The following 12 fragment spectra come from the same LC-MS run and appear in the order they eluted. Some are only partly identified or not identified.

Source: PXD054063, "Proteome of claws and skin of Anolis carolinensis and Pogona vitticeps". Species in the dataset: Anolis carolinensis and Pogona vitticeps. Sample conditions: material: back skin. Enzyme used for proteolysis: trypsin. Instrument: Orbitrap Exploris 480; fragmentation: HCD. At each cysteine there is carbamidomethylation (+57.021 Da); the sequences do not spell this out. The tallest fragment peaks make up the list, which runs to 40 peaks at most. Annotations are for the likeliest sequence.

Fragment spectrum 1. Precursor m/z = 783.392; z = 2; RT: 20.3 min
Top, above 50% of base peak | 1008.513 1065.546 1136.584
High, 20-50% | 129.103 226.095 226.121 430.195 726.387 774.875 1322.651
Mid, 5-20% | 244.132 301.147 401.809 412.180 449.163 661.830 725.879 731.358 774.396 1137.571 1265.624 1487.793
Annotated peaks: 726.387 is y8, 1008.513 is y11 +PQG, 1065.546 is y12 +G, 1136.584 is y13 +A, 1265.624 is y14 +E, 1322.651 is y15 +G, 661.830 is y15(2+), 725.879 is y16(2+) +K, 244.132 is b2 +DK, 301.147 is b3 +G, 430.195 is b4 +E, 226.121 is b2-H2O, 412.180 is b4-H2O, 774.396 is prec-H2O(2+), 774.875 is prec-NH3(2+)
ID: DKGEAGPQGPAGPTGAR, 0.90
Bonds covered: 7 of 16
Protein match: Collagen alpha-1(I) chain isoform X1 (COL1A1, A0A6J0TM70)
Position in protein: 770-786
Organism: Pogona vitticeps
Specificity: one end was not made by the enzyme
Order not shown by the fragments: P7-G9, P10-R17

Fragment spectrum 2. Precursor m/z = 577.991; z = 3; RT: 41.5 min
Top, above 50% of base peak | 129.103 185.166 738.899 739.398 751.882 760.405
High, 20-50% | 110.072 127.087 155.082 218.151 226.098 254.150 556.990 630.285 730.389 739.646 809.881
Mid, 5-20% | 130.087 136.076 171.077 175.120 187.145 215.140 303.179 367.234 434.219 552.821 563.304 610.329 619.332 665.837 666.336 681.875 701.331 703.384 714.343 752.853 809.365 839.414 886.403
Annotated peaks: 175.120 is y1 +R, 552.821 is y8(2+), 610.329 is y9(2+) +D, 703.384 is y11(2+) +SV, 760.405 is y12(2+) +N, 185.166 is a2, 136.076 is Y immonium
ID: VINSVDIK(carb)QTRPYR, 0.35; alternatively something unlisted, 0.65

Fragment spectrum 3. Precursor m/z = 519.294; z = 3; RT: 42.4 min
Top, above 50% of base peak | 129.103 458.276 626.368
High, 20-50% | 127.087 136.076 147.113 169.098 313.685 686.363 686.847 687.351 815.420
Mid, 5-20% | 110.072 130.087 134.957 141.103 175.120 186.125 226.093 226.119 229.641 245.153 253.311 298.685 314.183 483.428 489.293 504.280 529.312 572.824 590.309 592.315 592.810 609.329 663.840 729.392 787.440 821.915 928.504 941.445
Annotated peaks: 175.120 is y1 +R, 458.276 is y4 +PVS, 229.641 is y4(2+), 529.312 is y5 +A, 626.368 is y6 +P, 313.685 is y6(2+), 815.420 is b7, 928.504 is b8 +L, 609.329 is y6-NH3, 504.280 is b9-H2O(2+)
ID: KVISEEELPAPVSR selected as M+2, 0.99
Bonds covered: 5 of 13
Protein match: Titin (TTN, A0ABM5EUM0)
Position in protein: 11510-11523
Organism: Pogona vitticeps
Order not shown by the fragments: K1-E7, P11-S13

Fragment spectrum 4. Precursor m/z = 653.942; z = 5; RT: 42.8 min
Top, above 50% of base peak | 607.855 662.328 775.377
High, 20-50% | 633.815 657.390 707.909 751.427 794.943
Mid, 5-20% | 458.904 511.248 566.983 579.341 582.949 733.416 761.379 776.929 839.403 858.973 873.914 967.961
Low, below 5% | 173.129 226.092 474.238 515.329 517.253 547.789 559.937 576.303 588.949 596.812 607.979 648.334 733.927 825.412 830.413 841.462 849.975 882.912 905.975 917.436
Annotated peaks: 579.341 is y10(2+), 607.855 is y11(2+) +G, 657.390 is y12(2+) +V, 707.909 is y13(2+) +T, 751.427 is y14(2+) +S, 794.943 is y15(2+) +S, 858.973 is y16(2+) +Q, 648.334 is y18(3+) +PE, 547.789 is b9(2+), 576.303 is b10(2+) +G, 633.815 is b11(2+) +D, 662.328 is b12(2+) +G, 474.238 is b13(3+) +P, 775.377 is b14(2+) +E, 517.253 is b14(3+), 839.403 is b15(2+) +Q, 559.937 is b15(3+), 882.912 is b16(2+) +S, 588.949 is b16(3+), 849.975 is y16-H2O(2+), 830.413 is b15-H2O(2+), 873.914 is b16-H2O(2+), 917.436 is b17-H2O(2+), 967.961 is b18-H2O(2+)
ID: YRVTYRPASGDGPEQSSTVGGRQTS(fo)LVLQK, 0.25; alternatively YRVTYRPASGDGPEQSSTVGGRQT(fo)SLVLQK, 0.10; alternatively something unlisted, 0.65

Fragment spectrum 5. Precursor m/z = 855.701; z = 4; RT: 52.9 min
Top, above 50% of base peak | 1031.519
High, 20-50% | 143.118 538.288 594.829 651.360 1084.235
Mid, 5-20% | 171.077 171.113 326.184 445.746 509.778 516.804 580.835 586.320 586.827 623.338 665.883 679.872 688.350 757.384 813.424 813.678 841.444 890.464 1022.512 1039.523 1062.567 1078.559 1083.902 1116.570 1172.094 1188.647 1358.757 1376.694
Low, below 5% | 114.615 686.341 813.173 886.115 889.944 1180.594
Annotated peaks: 651.360 is y7, 326.184 is y7(2+), 1062.567 is y12, 1376.694 is y15 +GEQ, 757.384 is y16(2+) +H, 889.944 is y19(2+) +AGH, 1031.519 is y22(2+) +P(ox)GI, 1116.570 is y24(2+) +GL, 1180.594 is y25(2+) +Q, 1083.902 is y34(3+), 813.173 is y34(4+), 841.444 is y35(4+) +L, 171.113 is b2 +GL, 445.746 is b9(2+), 1188.647 is b12 +GLQ, 594.829 is b12(2+), 623.338 is b13(2+) +G, 1358.757 is b14 +L, 679.872 is b14(2+), 886.115 is b28(3+), 1022.512 is y22-H2O(2+), 1172.094 is y25-NH3(2+), 586.320 is b12-NH3(2+), 143.118 is a2, 171.077 is internal P(ox)G, 813.424 is y34(4+) M+1, 813.678 is y34(4+) M+2, 1084.235 is y34(3+) M+1
ID: GLP(ox)GLKGHNGLQGLP(ox)GIAGHHGEQGPSGIPGPAGPR, 0.35; alternatively something unlisted, 0.65

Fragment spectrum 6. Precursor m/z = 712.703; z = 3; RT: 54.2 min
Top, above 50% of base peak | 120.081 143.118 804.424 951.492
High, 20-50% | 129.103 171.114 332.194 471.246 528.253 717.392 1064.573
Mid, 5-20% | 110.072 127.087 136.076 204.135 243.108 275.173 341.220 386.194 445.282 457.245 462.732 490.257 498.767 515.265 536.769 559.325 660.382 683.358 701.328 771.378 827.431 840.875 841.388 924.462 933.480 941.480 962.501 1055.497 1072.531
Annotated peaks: 204.135 is y2 +GK, 275.173 is y3 +A, 332.194 is y4 +G, 445.282 is y5 +I, 559.325 is y6 +N, 717.392 is y8 +GT, 804.424 is y9 +S, 951.492 is y10 +F, 1064.573 is y11 +L, 171.114 is b2 +AV, 827.431 is b7, 941.480 is b8 +N, 471.246 is b8(2+), 1072.531 is b9 +M, 536.769 is b9(2+), 129.103 is y1-H2O, 933.480 is y10-H2O, 924.462 is b8-NH3, 462.732 is b8-NH3(2+), 1055.497 is b9-NH3, 528.253 is b9-NH3(2+), 143.118 is a2, 243.108 is internal NQ, 120.081 is F immonium
ID: AVNQDKK(carb)NMLFSGTNIGAGK, 0.80; alternatively AVNQDK(carb)KNMLFSGTNIGAGK, 0.10

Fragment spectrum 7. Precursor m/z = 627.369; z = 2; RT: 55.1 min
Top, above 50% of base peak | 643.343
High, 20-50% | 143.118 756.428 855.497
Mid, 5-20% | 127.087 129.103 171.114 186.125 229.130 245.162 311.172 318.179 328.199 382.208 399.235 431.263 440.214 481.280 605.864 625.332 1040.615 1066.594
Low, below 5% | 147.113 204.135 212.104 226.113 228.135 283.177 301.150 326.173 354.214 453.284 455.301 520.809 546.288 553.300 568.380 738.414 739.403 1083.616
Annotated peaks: 147.113 is y1 +K, 204.135 is y2 +G, 318.179 is y3 +N, 431.263 is y4 +L, 546.288 is y5 +D, 643.343 is y6 +P, 756.428 is y7 +I, 855.497 is y8 +V, 1083.616 is y10 +GK(carb), 171.114 is b2 +AV, 228.135 is b3 +G, 399.235 is b4 +K(carb), 129.103 is y1-H2O, 186.125 is y2-H2O, 301.150 is y3-NH3, 625.332 is y6-H2O, 738.414 is y7-H2O, 739.403 is y7-NH3, 1066.594 is y10-NH3, 382.208 is b4-NH3, 481.280 is b5-NH3, 143.118 is a2, 229.130 is internal GK(carb), 326.173 is internal IPD, 328.199 is internal VGK(carb), 440.214 is internal PDLN
ID: AVGK(carb)VIPDLNGK, 0.90
Bonds covered: 10 of 11
Protein match: Glyceraldehyde-3-phosphate dehydrogenase (GAPDH, A0A6J0UNX2)
Position in protein: 214-225
Organism: Pogona vitticeps
Order not shown by the fragments: A1-V2

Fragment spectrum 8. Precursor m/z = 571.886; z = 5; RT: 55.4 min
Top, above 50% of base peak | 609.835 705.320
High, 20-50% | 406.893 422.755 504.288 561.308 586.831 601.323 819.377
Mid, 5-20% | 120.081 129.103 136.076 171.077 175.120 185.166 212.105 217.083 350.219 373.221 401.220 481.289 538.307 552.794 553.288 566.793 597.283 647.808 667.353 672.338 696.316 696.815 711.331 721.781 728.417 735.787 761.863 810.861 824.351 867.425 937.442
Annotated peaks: 175.120 is y1 +R, 373.221 is y6(2+), 422.755 is y7(2+) +V, 504.288 is y8(2+) +Y, 561.308 is y9(2+) +N, 609.835 is y10(2+) +P, 406.893 is y10(3+), 667.353 is y11(2+) +D, 867.425 is y15(2+), 217.083 is b2 +TD, 824.351 is b7, 937.442 is b8 +L, 647.808 is b12(2+), 705.320 is b13(2+) +D, 761.863 is b14(2+) +L, 819.377 is b15(2+) +D, 552.794 is y9-NH3(2+), 601.323 is y10-NH3(2+), 696.316 is b13-H2O(2+), 810.861 is b15-NH3(2+), 212.105 is internal PN, 136.076 is Y immonium, 696.815 is b13-H2O(2+) M+1
ID: TDLNHENLKGGDDLDPNYVLS(fo)SRVR, 0.45; alternatively TDLNHENLKGGDDLDPNYVLSS(fo)RVR, 0.45; alternatively something unlisted, 0.10
Protein match: Creatine kinase M-type (CKM, A0A6J0T6F6)
Position in protein: 108-132
Organism: Pogona vitticeps

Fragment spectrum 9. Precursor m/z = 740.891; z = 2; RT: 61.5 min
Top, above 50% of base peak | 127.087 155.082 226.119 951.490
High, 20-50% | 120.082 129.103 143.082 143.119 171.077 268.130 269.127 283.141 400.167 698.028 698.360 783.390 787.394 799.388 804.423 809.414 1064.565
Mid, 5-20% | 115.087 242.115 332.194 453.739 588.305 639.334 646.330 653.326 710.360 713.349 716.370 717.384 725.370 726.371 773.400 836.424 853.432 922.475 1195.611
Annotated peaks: 332.194 is y4, 717.384 is y8, 804.423 is y9 +S, 951.490 is y10 +F, 1064.565 is y11 +L, 1195.611 is y12 +M, 129.103 is y1-H2O, 787.394 is y9-NH3, 646.330 is y13-H2O(2+), 269.127 is b2-NH3, 400.167 is b3-NH3, 120.082 is F immonium
ID: K(carb)NMLFSGTNIGAGK, 0.40; alternatively something unlisted, 0.60

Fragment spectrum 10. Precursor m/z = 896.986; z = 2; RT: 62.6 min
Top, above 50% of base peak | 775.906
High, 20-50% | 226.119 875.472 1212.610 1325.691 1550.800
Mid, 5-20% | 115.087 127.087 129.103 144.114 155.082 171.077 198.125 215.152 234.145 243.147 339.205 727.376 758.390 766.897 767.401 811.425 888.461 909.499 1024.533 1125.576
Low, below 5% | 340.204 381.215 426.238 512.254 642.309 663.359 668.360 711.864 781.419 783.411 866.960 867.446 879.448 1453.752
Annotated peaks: 234.145 is y2 +SK, 381.215 is y3 +F, 512.254 is y4 +M, 909.499 is y7 +QLR, 1024.533 is y8 +D, 1212.610 is y10 +ST, 1325.691 is y11 +L, 663.359 is y11(2+), 1453.752 is y12 +Q, 727.376 is y12(2+), 1550.800 is y13 +P, 775.906 is y13(2+), 811.425 is y14(2+) +A, 243.147 is b2 +K(carb)A, 340.204 is b3 +P, 1125.576 is b10, 129.103 is y1-H2O, 766.897 is y13-H2O(2+), 767.401 is y13-NH3(2+), 226.119 is b2-NH3, 144.114 is a1, 215.152 is a2, 888.461 is prec-NH3(2+), 339.205 is internal PQL, 426.238 is internal PQLS, 642.309 is internal PQLSTD
ID: K(carb)APQLSTDQLRMFSK, 0.70; alternatively (carb)-KAPQLSTDQLRMFSK, 0.20
Protein match: Alpha-fetoprotein-like (LOC110089918, A0A6J0V7Y0)
Position in protein: 441-455
Organism: Pogona vitticeps

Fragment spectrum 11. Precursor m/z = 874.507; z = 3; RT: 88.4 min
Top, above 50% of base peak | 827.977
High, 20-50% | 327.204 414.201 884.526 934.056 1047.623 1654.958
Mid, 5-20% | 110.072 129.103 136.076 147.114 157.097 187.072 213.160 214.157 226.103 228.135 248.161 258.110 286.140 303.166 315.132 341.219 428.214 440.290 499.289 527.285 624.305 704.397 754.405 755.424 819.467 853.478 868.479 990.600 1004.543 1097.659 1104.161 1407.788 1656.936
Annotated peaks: 147.114 is y1 +K, 248.161 is y2 +T, 1097.659 is y9, 1654.958 is y14, 827.977 is y14(2+), 884.526 is y15(2+) +I, 934.056 is y16(2+) +V, 990.600 is y17(2+) +L, 1047.623 is y18(2+) +N, 1104.161 is y19(2+) +I, 157.097 is b2 +VG, 286.140 is b3 +E, 414.201 is b4 +Q, 527.285 is b5 +I, 754.405 is b7 +NL, 853.478 is b8 +V, 819.467 is y14-NH3(2+), 624.305 is b6-NH3, 129.103 is a2, 499.289 is a5, 187.072 is internal GE, 213.160 is internal LV, 228.135 is internal IN, 258.110 is internal EQ, 315.132 is internal GEQ, 327.204 is internal NLV, 341.219 is internal INL, 428.214 is internal GEQI, 440.290 is internal INLV
ID: VGEQINLVIPFQGKPRPIVTWTK selected as M+1, 0.99
Bonds covered: 11 of 22
Protein match: Myosin-binding protein C, fast-type isoform X1 (MYBPC2, A0A6J0UT60)
Position in protein: 856-878
Organism: Pogona vitticeps
Order not shown by the fragments: V1-G2, P10-K14, P15-W21

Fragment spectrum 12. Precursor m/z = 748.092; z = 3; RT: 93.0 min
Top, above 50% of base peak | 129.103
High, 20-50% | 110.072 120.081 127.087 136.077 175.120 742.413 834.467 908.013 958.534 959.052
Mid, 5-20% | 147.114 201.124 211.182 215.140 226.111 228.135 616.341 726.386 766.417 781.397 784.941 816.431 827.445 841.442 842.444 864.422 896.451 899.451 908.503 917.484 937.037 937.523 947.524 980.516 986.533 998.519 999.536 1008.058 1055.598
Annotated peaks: 175.120 is y1 +R, 742.413 is y6, 784.941 is y13(2+), 834.467 is y14(2+) +V, 908.013 is y15(2+) +F, 958.534 is y16(2+) +T, 1008.058 is y17(2+) +V, 228.135 is b3 +AGV, 120.081 is F immonium
ID: AGVVTFVIK(carb)SRIADPVELER, 0.35; alternatively something unlisted, 0.65